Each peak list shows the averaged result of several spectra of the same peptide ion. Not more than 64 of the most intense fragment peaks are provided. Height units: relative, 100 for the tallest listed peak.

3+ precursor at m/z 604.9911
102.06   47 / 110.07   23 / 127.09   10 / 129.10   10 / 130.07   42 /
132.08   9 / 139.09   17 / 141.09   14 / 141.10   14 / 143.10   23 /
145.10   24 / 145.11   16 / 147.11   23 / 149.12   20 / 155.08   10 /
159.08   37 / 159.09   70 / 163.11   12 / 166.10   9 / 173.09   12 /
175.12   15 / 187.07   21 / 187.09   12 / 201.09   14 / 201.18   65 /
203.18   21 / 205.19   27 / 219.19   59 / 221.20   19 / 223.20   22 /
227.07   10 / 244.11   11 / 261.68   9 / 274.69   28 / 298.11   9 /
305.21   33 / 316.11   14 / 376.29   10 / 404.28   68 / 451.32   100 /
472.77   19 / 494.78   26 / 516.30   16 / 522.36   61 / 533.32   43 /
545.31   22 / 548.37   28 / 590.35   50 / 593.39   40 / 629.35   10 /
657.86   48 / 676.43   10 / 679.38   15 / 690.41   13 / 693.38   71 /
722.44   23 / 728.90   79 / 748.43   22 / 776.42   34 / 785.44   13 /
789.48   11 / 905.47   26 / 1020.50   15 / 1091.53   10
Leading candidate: [iTRAQ8plex]-VEGWEN[Deamidated]AEAAK[iTRAQ8plex]
Certainty: 0.99
Elemental formula: C66[13C]14H125N19[15N]2O26 | Calculated mass: 1811.9515 Da | Bonds covered: 10 of 10 | From protein: Inorganic pyrophosphatase (ppa, P0A7A9) | Residues the ladder does not order: none
Identified fragments:
102.06   47 = Imm-E / 110.07   23 = n/a / 127.09   10 = n/a / 129.10   10 = n/a / 130.07   42 = n/a /
132.08   9 = n/a / 139.09   17 = n/a / 141.09   14 = n/a / 141.10   14 = n/a / 143.10   23 = n/a /
145.10   24 = n/a / 145.11   16 = n/a / 147.11   23 = n/a / 149.12   20 = n/a / 155.08   10 = n/a /
159.08   37 = n/a / 159.09   70 = Imm-W / 163.11   12 = n/a / 166.10   9 = n/a / 173.09   12 = n/a /
175.12   15 = n/a / 187.07   21 = n/a / 187.09   12 = n/a / 201.09   14 = n/a / 201.18   65 = n/a /
203.18   21 = n/a / 205.19   27 = n/a / 219.19   59 = n/a / 221.20   19 = n/a / 223.20   22 = n/a /
227.07   10 = n/a / 244.11   11 = n/a / 261.68   9 = y2²⁺ / 274.69   28 = n/a / 298.11   9 = int EN[Deamidated]A-H2O /
305.21   33 = cleaved tag / 316.11   14 = int EN[Deamidated]A / 376.29   10 = a1 / 404.28   68 = b1 / 451.32   100 = y1 /
472.77   19 = n/a / 494.78   26 = n/a / 516.30   16 = n/a / 522.36   61 = y2 / 533.32   43 = b2 /
545.31   22 = n/a / 548.37   28 = n/a / 590.35   50 = b3 / 593.39   40 = y3 / 629.35   10 = n/a /
657.86   48 = n/a / 676.43   10 = n/a / 679.38   15 = n/a / 690.41   13 = n/a / 693.38   71 = n/a /
722.44   23 = y4 / 728.90   79 = n/a / 748.43   22 = a4 / 776.42   34 = b4 / 785.44   13 = n/a /
789.48   11 = n/a / 905.47   26 = b5 / 1020.50   15 = b6 / 1091.53   10 = b7

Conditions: Organism: Escherichia coli. Fragmentation mode: HCD.